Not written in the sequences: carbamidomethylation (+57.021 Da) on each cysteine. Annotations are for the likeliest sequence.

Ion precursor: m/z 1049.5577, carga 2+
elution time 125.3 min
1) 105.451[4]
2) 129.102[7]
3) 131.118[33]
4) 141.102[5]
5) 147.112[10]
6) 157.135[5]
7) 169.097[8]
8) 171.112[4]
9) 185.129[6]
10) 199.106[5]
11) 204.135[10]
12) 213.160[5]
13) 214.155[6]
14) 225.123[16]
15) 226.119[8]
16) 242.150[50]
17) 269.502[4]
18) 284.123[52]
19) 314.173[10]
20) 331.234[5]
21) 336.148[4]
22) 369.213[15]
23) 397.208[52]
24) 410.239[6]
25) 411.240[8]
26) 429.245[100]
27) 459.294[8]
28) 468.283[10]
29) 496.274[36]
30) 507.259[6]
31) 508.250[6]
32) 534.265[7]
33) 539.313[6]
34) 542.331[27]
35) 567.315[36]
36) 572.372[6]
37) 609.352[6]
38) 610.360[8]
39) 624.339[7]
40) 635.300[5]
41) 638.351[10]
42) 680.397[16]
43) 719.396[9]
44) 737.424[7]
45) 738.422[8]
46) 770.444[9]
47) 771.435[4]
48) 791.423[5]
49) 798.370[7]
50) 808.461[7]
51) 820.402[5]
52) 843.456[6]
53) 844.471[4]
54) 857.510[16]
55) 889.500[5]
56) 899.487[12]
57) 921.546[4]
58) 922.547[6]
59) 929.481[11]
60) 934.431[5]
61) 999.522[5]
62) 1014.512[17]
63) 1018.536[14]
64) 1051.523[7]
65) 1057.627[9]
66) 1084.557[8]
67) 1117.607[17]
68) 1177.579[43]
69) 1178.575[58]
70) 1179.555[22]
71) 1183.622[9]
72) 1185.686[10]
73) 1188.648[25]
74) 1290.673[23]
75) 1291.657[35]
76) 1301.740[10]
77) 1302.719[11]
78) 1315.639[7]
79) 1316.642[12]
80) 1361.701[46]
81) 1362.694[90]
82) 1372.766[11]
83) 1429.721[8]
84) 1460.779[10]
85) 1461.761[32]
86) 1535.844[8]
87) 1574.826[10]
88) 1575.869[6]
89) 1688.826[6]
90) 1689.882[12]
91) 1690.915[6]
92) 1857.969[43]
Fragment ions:
429.245 → y4
1178.575 → y10 M+1
397.208 → int. PADL
284.123 → int. PAD
242.150 → b2
1361.701 → y12
1177.579 → y10
567.315 → int. PADLVA
542.331 → y5
1290.673 → y11
1014.512 → y9
225.123 → b2-NH3
899.487 → y8
204.135 → y2
1460.779 → y13
638.351 → b6
147.112 → y1
770.444 → y7
411.240 → y4-H2O
610.360 → a6
737.424 → b7
808.461 → b8
129.102 → y1-H2O
214.155 → a2
507.259 → b5-H2O
410.239 → b4
508.250 → b5-NH3
791.423 → b8-NH3
921.546 → b9
Proposed peptides:
1. LQPADLVAIYDELDLPQGK (99%)
Modifications: none
Elemental formula: C95H152N22O31
Calculated mass: 2097.0994 Da
Intensity explained: 47%

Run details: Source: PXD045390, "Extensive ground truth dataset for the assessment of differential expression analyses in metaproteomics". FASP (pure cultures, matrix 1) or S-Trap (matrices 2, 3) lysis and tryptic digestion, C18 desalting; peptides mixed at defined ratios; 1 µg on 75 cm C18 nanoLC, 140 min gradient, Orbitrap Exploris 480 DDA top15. The proteins underwent trypsin digestion. Instrument: Orbitrap Exploris 480, HCD.